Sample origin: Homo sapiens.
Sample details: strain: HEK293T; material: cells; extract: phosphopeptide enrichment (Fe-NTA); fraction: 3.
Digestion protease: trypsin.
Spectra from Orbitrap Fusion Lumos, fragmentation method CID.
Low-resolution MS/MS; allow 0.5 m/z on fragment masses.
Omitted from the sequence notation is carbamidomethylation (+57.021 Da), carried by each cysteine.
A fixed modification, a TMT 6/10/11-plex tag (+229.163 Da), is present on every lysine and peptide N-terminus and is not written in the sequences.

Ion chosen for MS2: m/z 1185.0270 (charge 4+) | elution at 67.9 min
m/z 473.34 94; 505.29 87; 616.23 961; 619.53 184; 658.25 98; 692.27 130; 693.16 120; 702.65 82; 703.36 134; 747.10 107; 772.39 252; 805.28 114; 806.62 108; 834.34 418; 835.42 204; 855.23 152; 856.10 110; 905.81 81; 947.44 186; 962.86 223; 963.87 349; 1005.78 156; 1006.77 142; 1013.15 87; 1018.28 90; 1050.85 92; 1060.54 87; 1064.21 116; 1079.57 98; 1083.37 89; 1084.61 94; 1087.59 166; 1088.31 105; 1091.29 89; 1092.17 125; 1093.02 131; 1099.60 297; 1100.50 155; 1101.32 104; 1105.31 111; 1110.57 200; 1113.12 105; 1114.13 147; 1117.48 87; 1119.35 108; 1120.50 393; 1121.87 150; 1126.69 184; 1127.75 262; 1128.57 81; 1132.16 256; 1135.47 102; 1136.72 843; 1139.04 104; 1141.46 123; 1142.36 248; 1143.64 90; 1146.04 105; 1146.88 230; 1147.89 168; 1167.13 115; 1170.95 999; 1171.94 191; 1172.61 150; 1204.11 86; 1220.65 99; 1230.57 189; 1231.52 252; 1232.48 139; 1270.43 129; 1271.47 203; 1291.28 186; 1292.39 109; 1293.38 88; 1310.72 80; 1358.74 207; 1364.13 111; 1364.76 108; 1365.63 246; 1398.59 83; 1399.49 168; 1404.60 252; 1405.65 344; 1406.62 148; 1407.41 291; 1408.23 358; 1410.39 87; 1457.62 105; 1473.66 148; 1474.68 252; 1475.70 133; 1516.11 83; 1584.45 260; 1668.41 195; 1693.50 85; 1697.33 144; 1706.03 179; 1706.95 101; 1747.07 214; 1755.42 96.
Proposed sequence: ENGQFEENNLS[Phospho]PNETNATVSDNVSQS[Phospho]PTNPGEISQNEK
Confidence: 0.55
Could also be: ENGQFEENNLSPNET[Phospho]NATVSDNVSQS[Phospho]PTNPGEISQNEK (prob. 0.15); ENGQFEENNLS[Phospho]PNETNATVSDNVS[Phospho]QSPTNPGEISQNEK (prob. 0.05)
The doubt is over which residue is modified.
Observed mass: 4736.079 Da
Matched peaks for the first candidate: 505.29 is y2; 619.53 is y3; 834.34 is y5; 947.44 is y6; 1230.57 is y9; 616.23 is y9²⁺; 1170.95 is y19²⁺; 473.34 is b2; 658.25 is b4; 805.28 is b5; 1404.60 is b10; 1407.41 is b23²⁺; 1697.33 is b28²⁺; 963.87 is y16-H3PO4²⁺; 1473.66 is b11-H3PO4; 835.42 is y5 isotope